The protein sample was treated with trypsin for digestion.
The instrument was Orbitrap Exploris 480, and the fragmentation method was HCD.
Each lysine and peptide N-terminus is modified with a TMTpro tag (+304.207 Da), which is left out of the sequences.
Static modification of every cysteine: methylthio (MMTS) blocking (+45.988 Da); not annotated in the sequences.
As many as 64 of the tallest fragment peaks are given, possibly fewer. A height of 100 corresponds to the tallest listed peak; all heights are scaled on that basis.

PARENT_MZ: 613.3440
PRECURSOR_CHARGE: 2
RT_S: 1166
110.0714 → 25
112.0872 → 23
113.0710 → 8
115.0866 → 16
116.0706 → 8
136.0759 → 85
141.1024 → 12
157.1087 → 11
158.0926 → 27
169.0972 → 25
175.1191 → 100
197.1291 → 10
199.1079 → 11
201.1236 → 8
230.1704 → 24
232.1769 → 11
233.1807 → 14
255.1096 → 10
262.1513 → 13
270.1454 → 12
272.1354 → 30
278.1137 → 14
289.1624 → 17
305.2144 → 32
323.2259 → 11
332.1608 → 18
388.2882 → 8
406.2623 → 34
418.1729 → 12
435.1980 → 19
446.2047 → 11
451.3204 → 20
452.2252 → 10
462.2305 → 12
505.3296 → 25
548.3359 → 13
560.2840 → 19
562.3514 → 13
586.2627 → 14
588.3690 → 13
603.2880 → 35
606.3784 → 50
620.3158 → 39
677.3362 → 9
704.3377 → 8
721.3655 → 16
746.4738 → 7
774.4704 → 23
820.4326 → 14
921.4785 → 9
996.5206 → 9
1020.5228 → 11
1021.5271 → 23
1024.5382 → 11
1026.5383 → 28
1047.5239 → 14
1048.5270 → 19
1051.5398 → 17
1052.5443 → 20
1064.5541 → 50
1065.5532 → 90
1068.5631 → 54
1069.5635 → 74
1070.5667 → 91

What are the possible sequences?
TVTPAYNR (confidence 99%)

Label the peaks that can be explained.
  112.0872 immonium R-17
  136.0759 immonium Y
  157.1087 y1-18
  158.0926 y1-17
  175.1191 y1
  270.1454 int TPA
  272.1354 y2-17
  289.1624 y2
  305.2144 whole tag
  332.1608 int PAY
  406.2623 b1
  435.1980 y3-17
  446.2047 int PAYN
  452.2252 y3
  505.3296 b2
  588.3690 b3-18
  603.2880 y5-17
  606.3784 b3
  620.3158 y5
  704.3377 y6-17
  721.3655 y6
  746.4738 a5
  774.4704 b5
  820.4326 y7

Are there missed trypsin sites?
Missed sites: 0.

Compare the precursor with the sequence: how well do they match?
The m/z calculates to 613.3466, so the error is -4.3 ppm.